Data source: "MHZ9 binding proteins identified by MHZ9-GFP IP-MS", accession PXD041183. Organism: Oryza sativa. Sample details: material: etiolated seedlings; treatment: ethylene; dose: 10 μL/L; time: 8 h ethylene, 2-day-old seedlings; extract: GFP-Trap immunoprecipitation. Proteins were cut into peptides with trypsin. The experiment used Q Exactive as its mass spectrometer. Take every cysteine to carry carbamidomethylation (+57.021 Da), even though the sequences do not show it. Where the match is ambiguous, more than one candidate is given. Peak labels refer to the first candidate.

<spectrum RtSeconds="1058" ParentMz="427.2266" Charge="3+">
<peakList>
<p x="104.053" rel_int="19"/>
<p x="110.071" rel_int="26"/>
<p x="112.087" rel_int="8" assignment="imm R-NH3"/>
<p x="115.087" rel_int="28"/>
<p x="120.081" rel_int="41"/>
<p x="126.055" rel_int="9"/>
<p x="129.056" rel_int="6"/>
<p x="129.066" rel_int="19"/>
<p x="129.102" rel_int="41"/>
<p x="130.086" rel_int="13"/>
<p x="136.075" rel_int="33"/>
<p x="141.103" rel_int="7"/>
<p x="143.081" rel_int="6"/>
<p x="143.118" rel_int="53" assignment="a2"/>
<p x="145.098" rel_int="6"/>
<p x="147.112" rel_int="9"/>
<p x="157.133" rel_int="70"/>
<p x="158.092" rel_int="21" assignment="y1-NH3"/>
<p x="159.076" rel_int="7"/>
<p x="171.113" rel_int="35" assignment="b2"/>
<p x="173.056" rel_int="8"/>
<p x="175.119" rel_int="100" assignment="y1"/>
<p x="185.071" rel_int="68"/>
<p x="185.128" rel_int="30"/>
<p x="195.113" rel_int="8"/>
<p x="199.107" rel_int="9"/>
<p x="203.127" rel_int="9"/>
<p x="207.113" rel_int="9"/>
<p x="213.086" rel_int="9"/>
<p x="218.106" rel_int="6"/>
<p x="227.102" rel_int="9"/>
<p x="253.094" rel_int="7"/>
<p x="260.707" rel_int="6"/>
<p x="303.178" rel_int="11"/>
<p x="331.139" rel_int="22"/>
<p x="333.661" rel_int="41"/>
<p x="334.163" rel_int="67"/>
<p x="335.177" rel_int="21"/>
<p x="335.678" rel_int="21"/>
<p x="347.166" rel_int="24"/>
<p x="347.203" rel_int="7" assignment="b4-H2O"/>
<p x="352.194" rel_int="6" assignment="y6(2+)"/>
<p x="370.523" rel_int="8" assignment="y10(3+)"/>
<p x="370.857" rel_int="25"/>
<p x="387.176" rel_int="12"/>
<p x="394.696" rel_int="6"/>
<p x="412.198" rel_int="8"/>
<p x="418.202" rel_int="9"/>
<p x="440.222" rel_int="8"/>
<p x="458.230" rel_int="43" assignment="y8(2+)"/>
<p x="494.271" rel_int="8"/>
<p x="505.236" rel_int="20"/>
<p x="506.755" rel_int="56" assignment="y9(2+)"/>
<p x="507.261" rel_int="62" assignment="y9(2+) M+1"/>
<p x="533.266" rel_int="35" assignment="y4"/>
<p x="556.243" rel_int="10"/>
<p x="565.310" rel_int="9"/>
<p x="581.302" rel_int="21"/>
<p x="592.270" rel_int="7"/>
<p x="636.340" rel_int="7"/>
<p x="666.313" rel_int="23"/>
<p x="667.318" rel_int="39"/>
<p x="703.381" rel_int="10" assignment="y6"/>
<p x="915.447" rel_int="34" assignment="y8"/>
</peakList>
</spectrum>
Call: VAPPPDAVDKDR
Match confidence: very high, 99%
Molecular formula: C55H90N16O19
Calculated monoisotopic mass: 1278.6568 Da
Intensity explained: 34%
Neutral mass: 1278.658 Da